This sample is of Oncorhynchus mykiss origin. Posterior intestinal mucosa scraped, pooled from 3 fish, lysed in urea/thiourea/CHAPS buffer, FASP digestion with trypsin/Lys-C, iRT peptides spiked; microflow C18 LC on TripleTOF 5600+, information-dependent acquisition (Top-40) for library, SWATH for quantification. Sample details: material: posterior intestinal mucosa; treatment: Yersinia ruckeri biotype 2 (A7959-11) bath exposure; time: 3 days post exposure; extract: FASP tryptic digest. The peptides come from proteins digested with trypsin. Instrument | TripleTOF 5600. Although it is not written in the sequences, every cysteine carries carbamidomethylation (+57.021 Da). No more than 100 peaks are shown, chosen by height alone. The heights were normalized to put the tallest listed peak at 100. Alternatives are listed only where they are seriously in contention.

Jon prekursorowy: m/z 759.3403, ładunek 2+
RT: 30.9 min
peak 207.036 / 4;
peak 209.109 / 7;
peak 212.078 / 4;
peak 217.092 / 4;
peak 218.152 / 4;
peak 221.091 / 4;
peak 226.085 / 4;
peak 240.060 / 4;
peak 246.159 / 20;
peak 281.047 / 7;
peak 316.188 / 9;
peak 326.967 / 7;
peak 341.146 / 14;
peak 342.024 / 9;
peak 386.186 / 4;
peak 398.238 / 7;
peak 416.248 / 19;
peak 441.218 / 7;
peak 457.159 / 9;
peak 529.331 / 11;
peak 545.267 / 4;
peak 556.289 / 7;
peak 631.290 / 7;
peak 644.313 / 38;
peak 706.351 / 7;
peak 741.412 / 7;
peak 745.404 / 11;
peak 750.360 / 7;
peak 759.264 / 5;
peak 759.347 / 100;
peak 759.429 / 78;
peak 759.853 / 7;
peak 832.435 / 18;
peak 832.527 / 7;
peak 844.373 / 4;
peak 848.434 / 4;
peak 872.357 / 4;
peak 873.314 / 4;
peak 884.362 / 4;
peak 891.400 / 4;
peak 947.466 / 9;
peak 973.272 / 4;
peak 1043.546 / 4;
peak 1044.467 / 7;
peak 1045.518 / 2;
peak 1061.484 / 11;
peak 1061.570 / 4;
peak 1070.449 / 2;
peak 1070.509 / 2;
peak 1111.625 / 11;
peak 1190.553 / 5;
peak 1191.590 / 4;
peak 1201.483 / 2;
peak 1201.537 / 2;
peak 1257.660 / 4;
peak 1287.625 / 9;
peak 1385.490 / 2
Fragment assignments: 218.152 = y2; 341.146 = internal-PEN; 398.238 = y4-H2O; 416.248 = y4; 457.159 = b4; 529.331 = y5; 644.313 = y12++; 745.404 = y7; 832.435 = y8; 947.466 = y9; 1044.467 = y10-NH3; 1190.553 = y11; 1287.625 = y12
Top hit: DDPENDSSELPTAK
How sure: highly likely, 90%
Precursor error: +8.6 ppm
Backbone bonds with an ion: 9 of 13
Neutral mass: 1516.666 Da
Order taken from the database: S8-E9, P11-T12, A13-K14